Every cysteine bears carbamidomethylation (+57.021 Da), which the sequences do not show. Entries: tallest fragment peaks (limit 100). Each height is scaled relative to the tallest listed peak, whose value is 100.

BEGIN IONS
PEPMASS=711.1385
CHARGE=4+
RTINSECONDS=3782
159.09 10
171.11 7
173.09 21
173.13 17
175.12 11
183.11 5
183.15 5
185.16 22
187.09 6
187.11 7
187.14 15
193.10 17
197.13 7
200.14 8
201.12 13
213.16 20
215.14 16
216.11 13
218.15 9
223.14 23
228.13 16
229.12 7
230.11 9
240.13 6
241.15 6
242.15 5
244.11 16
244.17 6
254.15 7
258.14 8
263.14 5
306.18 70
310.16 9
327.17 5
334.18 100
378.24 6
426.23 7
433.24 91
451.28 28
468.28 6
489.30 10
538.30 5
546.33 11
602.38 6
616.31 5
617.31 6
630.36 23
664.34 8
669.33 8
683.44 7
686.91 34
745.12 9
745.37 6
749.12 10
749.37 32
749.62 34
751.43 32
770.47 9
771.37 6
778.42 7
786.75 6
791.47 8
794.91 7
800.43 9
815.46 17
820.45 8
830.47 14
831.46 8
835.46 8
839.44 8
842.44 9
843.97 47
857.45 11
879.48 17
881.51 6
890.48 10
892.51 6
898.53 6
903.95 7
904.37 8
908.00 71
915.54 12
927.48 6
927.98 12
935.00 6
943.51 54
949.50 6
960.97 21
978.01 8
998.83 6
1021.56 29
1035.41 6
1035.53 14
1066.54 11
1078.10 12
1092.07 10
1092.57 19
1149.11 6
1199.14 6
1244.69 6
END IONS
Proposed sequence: GWGTSVVIGVAGAGQEISTRPFQLVVGR (0.99)
PTMs: none
Mass error: -1.7 ppm
Matched intensity: 31%
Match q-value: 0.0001
Protein: Alcohol dehydrogenase class-3 (Fdh, P46415)
Organism: Drosophila melanogaster
Order taken from the database: G1-W2, G3-V7, S18-R20, P21-G27
Fragment matches: imm(W) at 159.09 | y1 at 175.12 | a2 at 216.11 | internal GVA at 228.13 | b2 at 244.11 | y11²⁺ at 630.36 | b7-H2O at 669.33 | y12²⁺ at 686.91 | y13²⁺ at 751.43 | b8 at 800.43 | y14²⁺ at 815.46 | y15-NH3²⁺ at 835.46 | b9-H2O at 839.44 | y15²⁺ at 843.97 | b9 at 857.45 | y16²⁺ at 879.48 | y17²⁺ at 908.00 | y8 at 915.54 | y18-NH3²⁺ at 935.00 | y18²⁺ at 943.51 | y20²⁺ at 1021.56 | y21²⁺ at 1078.10

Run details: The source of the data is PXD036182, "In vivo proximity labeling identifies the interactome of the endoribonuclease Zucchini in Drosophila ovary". This one is from Drosophila melanogaster. Conditions of this sample: material: ovary; genotype: transgenic Zucchini-TurboID; treatment: bait: Zucchini-TurboID; extract: streptavidin-enriched biotinylated peptides. Cleaved with trypsin. Note that the data were acquired on Orbitrap Eclipse with HCD fragmentation.